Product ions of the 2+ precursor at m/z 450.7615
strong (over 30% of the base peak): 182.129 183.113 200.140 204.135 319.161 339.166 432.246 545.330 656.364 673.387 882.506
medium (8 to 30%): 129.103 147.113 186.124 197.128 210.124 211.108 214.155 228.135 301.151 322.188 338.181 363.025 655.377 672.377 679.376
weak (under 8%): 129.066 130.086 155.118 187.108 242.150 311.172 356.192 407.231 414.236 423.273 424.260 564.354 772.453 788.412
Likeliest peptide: QVQIIDGK - 99%
Modifications: none; Elemental formula: C39H69N11O13; Cleavages seen: 7 of 7; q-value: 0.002; Residues the ladder does not order: none
Marked peaks:
129.103: y1-H2O
130.086: y1-NH3
147.113: y1
186.124: y2-H2O
187.108: y2-NH3
200.140: a2
204.135: y2
210.124: b2-H2O
211.108: b2-NH3
214.155: int QI-CO
228.135: b2
242.150: int QI
301.151: y3-H2O
319.161: y3
338.181: b3-H2O
339.166: b3-NH3
356.192: b3
414.236: y4-H2O
432.246: y4
545.330: y5
564.354: b5-H2O
655.377: y6-H2O
656.364: y6-NH3
673.387: y6
679.376: b6-H2O
772.453: y7

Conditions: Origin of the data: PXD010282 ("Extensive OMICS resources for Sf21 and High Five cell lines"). Species in the dataset: Spodoptera frugiperda and Trichoplusia ni. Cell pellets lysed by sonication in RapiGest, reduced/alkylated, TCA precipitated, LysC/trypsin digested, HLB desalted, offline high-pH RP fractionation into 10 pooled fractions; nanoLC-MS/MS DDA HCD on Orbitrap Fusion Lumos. Experimental condition: strain: High Five; material: cells; extract: tryptic peptides, high pH reversed-phase prefractionated; method: MaxQuant Andromeda peak list, HCD FTMS. Enzymatic digestion was performed using trypsin. Multiply charged fragments may be listed at their singly charged m/z, since the data were charge-deconvoluted.